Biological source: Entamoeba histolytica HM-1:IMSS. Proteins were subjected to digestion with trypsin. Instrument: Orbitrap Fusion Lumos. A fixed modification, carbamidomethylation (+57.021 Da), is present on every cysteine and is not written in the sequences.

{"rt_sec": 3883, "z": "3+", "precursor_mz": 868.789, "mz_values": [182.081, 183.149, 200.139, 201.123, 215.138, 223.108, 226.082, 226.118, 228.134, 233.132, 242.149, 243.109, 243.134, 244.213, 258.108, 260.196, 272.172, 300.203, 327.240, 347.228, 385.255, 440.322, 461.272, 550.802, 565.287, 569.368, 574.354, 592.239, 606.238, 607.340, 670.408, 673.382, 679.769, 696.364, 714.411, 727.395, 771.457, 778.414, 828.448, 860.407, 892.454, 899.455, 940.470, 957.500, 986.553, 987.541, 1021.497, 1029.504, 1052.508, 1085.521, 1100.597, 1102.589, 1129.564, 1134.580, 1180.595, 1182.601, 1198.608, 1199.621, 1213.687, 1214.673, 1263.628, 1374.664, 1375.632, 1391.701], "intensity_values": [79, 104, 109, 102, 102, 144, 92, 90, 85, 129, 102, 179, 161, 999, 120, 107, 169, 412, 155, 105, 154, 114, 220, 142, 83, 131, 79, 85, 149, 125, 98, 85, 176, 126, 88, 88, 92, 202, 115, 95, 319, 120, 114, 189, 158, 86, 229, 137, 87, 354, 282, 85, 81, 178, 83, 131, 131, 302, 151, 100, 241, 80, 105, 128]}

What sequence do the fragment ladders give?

Precursor at m/z 868.789 and 3+, hence neutral mass 2603.345 Da.

Reading from the C-terminal end, the y series starts at water plus a proton (19.018):
y2 260.196: +241.178 = a gap, perhaps K + L/I
y3 347.228: +87.032 = S
y4 461.272: +114.044 = N
y5 574.354: +113.082 = L/I
y7 778.414: +204.060 = a gap, perhaps G + M(+15.99)
y8 892.454: +114.040 = N
y9 1021.497: +129.043 = E
y10 1134.580: +113.083 = L/I
y11 1263.628: +129.048 = E
y12 1391.701: +128.073 = Q
Delta (MH+ - last y): 1212.65 = an unresolved gap

For the b series, read from the N-terminus and start from a proton (1.007):
b(n) 327.240: +326.233 = an unresolved gap
b(n) 440.322: +113.082 = L/I
b(n) 569.368: +129.046 = E
b(n) 670.408: +101.040 = T
b(n) 771.457: +101.049 = T
b(n) 986.553: +215.096 = a gap, perhaps N + T, or Q + S
b(n) 1100.597: +114.044 = N
b(n) 1213.687: +113.090 = L/I

Partial sequence: {326.233}LETT{215.096}NLQELEN{204.060}LNS{241.178}. L = Leu or Ile.

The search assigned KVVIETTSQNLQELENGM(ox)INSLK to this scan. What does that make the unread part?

Gap 326.233 -> KVV (326.232)
Gap 215.096 -> SQ (215.091)
Gap 204.060 -> GM(ox) (204.057)
Gap 241.178 -> LK (241.179)
The whole peptide comes to 2603.348 Da, against 2603.345 measured.

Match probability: 99%
Fragment annotation: y2 260.196, b3 327.240, y3 347.228, b4 440.322, y4 461.272, b10²⁺ 550.802, b5 569.368, y5 574.354, b11²⁺ 607.340, b6 670.408, y7-CH4SO 714.411, b7 771.457, y7 778.414, y8 892.454, y9-CH4SO 957.500, b9 986.553, y9 1021.497, b10 1100.597, b20²⁺ 1129.564, y10 1134.580, y21-NH3²⁺ 1180.595, y11-CH4SO 1199.621, b11 1213.687, y11 1263.628, y12-NH3 1374.664, y12 1391.701
Probably mixed in: M(ox)IKPGSDIGNVNYLGEGDNIDIPR, charge 3, m/z 868.43; its peaks: y2 272.172, y3 385.255, y8 899.455, b10 1029.504, y10 1085.521, y11 1198.608